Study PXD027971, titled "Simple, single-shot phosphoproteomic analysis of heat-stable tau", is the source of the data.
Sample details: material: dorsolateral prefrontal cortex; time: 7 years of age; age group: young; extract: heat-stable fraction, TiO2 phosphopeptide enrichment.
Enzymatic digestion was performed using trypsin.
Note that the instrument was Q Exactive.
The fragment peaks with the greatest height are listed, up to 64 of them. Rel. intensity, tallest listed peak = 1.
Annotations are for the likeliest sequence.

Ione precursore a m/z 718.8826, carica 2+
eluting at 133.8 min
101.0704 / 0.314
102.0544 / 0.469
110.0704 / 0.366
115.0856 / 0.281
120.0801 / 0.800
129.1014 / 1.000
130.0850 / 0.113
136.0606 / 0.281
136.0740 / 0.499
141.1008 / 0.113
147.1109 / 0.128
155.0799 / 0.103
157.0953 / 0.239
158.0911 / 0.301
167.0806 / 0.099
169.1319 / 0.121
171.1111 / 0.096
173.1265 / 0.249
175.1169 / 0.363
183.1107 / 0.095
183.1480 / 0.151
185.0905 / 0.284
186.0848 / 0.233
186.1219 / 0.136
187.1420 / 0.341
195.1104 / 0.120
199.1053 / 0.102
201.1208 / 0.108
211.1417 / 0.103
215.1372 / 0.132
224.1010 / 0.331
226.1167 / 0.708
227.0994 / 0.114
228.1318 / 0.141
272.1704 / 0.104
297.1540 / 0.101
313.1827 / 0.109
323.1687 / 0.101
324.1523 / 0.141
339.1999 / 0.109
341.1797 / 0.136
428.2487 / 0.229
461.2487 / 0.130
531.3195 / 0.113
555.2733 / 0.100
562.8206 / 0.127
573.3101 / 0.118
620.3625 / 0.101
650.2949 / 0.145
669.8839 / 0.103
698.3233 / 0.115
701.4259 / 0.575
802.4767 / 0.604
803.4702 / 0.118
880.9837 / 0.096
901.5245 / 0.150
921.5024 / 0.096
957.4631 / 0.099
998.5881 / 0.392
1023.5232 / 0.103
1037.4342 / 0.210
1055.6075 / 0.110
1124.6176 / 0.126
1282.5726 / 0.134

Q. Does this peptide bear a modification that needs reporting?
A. Yes, namely phosphorylation on S3.

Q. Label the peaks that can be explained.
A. 158.0911 = y1-17, 175.1169 = y1, 187.1420 = a2, 215.1372 = b2, 341.1797 = b4-98, 531.3195 = y5, 562.8206 = y12-98(2+), 669.8839 = precursor-98(2+), 701.4259 = y7, 802.4767 = y8, 998.5881 = y10, 1055.6075 = y11, 1124.6176 = y12-98

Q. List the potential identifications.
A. TLS[+79.9663]GPVTGLLATAR, very strong

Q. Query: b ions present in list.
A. b2.

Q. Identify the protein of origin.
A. Caskin-1 (Caskin1, Q8VHK2, Rattus norvegicus), residues 1066 to 1079 (not unique: other genes encoding it, 1).

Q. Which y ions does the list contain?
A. y1, y5, y7, y8, y10 and y11.